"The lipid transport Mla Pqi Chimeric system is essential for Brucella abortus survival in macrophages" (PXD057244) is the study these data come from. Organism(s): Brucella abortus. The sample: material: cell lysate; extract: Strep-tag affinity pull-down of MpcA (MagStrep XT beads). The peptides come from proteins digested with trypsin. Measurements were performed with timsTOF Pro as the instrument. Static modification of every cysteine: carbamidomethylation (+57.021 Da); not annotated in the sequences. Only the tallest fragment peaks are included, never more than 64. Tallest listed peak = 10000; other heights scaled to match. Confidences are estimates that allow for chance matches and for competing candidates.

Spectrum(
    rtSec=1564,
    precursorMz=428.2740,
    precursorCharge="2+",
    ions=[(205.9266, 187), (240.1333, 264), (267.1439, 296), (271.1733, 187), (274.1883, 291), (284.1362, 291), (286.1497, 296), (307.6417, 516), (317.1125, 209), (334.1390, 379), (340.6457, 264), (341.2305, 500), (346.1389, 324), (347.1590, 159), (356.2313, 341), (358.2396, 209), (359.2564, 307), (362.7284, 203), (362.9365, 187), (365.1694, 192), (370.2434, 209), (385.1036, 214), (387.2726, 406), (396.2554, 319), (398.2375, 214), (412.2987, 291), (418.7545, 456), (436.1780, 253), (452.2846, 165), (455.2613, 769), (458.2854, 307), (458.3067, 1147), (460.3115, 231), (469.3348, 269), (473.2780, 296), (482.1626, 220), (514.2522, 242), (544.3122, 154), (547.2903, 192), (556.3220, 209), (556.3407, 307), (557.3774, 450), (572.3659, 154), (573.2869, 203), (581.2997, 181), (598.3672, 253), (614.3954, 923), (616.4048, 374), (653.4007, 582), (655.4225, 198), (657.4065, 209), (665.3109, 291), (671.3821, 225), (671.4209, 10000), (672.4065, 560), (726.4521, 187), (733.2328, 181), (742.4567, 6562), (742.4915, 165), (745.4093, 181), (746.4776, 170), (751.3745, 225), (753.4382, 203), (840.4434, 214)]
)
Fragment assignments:
| m/z | ion |
|---|---|
| 671.4209 | y7 |
| 742.4567 | y8 |
| 458.3067 | y4 |
| 614.3954 | y6 |
| 557.3774 | y5 |
| 387.2726 | y3 |
| 398.2375 | b5 |
| 370.2434 | y3-NH3 |
| 271.1733 | y2-NH3 |
Leading candidate: LAGGVAVIR
Estimated confidence: near certain
Modifications: none
Calculated monoisotopic mass: 854.5338 Da
Mass error: -0.4 ppm
Share of listed intensity explained: 57%
Backbone bonds with an ion: 6 of 8
Source protein: Chaperonin GroEL (groEL, P0CB35)
Residues: 372-380
Organism: Brucella abortus
Neutral mass: 854.533 Da
Residues the ladder does not order: V7-R9